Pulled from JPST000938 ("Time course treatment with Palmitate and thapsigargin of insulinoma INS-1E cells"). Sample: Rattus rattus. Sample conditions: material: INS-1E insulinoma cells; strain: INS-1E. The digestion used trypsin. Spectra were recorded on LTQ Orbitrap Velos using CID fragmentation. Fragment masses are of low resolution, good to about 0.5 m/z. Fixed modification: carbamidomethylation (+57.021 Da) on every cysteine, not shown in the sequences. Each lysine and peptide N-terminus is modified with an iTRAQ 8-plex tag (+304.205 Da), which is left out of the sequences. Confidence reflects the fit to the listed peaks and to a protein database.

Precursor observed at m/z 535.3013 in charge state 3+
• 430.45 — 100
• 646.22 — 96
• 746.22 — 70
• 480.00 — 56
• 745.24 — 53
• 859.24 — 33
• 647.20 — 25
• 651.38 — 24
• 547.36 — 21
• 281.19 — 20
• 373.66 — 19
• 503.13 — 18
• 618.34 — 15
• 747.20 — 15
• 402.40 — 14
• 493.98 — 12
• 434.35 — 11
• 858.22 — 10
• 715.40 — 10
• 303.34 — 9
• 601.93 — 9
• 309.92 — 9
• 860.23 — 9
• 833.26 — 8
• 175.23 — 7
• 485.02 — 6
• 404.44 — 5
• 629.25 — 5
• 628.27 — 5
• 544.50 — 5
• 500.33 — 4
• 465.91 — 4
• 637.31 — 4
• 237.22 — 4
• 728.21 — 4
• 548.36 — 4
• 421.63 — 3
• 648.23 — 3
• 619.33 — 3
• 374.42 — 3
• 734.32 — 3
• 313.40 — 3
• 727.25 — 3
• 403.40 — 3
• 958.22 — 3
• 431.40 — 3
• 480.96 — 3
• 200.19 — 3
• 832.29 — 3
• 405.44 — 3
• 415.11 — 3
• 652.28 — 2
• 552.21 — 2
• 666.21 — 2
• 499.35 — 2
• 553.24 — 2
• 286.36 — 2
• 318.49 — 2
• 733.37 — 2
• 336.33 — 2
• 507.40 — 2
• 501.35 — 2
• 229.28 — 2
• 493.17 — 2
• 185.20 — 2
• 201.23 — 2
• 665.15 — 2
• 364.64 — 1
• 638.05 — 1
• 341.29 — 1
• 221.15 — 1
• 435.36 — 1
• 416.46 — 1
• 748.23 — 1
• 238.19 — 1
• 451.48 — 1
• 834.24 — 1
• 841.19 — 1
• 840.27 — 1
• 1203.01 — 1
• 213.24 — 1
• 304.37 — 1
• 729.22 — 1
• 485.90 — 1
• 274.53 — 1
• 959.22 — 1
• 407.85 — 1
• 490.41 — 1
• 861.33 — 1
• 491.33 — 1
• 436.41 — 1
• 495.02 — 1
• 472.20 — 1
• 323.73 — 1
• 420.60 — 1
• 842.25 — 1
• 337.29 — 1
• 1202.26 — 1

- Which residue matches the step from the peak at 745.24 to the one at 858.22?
  The peaks are 112.98 apart, matching leucine or isoleucine (L/I) with residue mass 113.08.

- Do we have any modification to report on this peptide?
  None.

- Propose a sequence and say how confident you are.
  - EIAQLVEDVQR (confidence 99%)

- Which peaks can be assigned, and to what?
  [(175.23, "y1"), (303.34, "y2"), (402.40, "y3"), (646.22, "y5"), (745.24, "y6"), (858.22, "y7"), (493.98, "y8²⁺"), (434.35, "b1"), (547.36, "b2"), (618.34, "b3"), (309.92, "b3²⁺"), (746.22, "b4"), (859.24, "b5"), (430.45, "b5²⁺"), (480.00, "b6²⁺"), (544.50, "b7²⁺"), (601.93, "b8²⁺"), (651.38, "b9²⁺"), (715.40, "b10²⁺"), (499.35, "y4-H2O"), (628.27, "y5-H2O"), (629.25, "y5-NH3"), (373.66, "y6²⁺ or b4²⁺"), (403.40, "y3+i"), (435.36, "b1+i"), (548.36, "b2+i"), (619.33, "b3+i"), (647.20, "y5+i"), (747.20, "b4+i"), (860.23, "b5+i")]